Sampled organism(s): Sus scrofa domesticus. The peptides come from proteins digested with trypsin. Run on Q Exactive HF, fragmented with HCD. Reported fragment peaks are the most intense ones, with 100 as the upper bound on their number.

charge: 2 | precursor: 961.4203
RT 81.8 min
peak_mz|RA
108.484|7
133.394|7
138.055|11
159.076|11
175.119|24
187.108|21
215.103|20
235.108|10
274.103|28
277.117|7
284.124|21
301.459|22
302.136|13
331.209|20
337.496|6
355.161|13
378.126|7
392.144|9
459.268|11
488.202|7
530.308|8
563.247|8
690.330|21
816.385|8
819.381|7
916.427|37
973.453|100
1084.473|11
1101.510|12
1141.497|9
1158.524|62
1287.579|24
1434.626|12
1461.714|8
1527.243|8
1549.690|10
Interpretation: DVSADFEGQGPEC(cam)AQGVR
Confidence: 0.99
PTMs: carbamidomethylation on C13 | Precursor mass error: -0.6 ppm | Bond coverage: 15 of 17 | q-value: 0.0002 | Neutral mass: 1920.826 Da | Order taken from the database: D1-V2, G16-V17
Fragment assignments:
159.076 → SA internal
175.119 → y1+
187.108 → a2+
215.103 → b2+
274.103 → SAD internal
277.117 → FE internal
284.124 → b3-H2O+
302.136 → b3+
331.209 → y3+
355.161 → b4-H2O+
392.144 → DFE internal
459.268 → y4+
488.202 → b5+
530.308 → y5+
690.330 → y6+
819.381 → y7+
916.427 → y8+
973.453 → y9+
1084.473 → y10-NH3+
1101.510 → y10+
1141.497 → y11-NH3+
1158.524 → y11+
1287.579 → y12+
1434.626 → y13+
1549.690 → y14+